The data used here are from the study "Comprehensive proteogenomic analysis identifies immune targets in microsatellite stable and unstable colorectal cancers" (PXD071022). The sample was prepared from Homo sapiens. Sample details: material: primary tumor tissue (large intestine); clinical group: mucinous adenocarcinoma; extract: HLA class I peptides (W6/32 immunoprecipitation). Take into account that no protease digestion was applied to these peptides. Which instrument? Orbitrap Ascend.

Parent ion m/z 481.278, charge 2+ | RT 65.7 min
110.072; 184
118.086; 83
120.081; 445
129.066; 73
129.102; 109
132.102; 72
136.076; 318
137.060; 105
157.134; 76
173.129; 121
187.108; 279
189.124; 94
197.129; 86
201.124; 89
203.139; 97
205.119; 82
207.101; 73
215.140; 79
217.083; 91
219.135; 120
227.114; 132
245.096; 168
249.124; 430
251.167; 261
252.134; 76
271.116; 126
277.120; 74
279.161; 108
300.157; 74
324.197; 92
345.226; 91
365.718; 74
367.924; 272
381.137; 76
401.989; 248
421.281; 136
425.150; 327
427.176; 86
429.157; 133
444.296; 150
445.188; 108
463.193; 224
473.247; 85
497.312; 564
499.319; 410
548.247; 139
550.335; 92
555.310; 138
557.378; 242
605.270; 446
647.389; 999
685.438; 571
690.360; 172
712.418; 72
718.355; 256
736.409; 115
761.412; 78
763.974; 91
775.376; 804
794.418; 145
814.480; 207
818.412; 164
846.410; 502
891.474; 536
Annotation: y1 = 118.086; Imm-F = 120.081; y2 = 189.124; a2 = 249.124; b2 = 277.120; y3 = 345.226; y4 = 444.296; y5 = 557.378; y6 = 685.438; y7 = 814.480
Candidate peptides:
* FEQLVRAV - 0.99
Chemical formula: C44H72N12O12 | Measured neutral mass: 960.541 Da
Probably mixed in: REFDGIGAV, charge 2, m/z 482.25; its peaks: b4 = 548.247; b5 = 605.270; b6 = 718.355; b7 = 775.376; b8 = 846.410